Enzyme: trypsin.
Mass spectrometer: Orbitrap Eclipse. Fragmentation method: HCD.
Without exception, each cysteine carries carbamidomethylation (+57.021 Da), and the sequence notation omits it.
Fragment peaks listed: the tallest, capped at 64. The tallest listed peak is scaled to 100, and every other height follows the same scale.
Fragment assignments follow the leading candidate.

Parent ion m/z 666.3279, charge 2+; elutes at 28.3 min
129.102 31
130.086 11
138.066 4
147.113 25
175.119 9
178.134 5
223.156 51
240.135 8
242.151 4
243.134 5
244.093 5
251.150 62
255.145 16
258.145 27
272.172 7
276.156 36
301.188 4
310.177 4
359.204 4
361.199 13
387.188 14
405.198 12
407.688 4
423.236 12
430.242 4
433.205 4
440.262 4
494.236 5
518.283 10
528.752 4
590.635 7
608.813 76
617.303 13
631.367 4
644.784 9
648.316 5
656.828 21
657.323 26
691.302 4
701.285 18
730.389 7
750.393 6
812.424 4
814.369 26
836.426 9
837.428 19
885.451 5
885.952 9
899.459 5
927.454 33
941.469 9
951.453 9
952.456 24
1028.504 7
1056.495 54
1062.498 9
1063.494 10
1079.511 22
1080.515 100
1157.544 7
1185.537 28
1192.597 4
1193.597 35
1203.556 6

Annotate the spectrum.
129.102	y1-H2O
130.086	y1-NH3
147.113	y1
258.145	y2-H2O
276.156	y2
387.188	y3-H2O
405.198	y3
407.688	b7²⁺
518.283	y4
528.752	b9²⁺
608.813	y10²⁺
631.367	y5
657.323	prec-H2O²⁺
701.285	b6
814.369	b7
899.459	a8
927.454	b8
1028.504	a9
1056.495	b9
1157.544	a10
1185.537	b10

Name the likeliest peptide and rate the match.
DGNREEILEEK
Confidence: almost certain, 99%
Close rivals: none close
Apparently also in the isolation window: HLQDSTFAASPR, charge 2, m/z 665.33; its peaks: y1 175.119, b2 251.150, y2 272.172, y3 359.204, y4 430.242, b4 494.236, y8 836.426, y9 951.453, y10 1079.511, y11 1192.597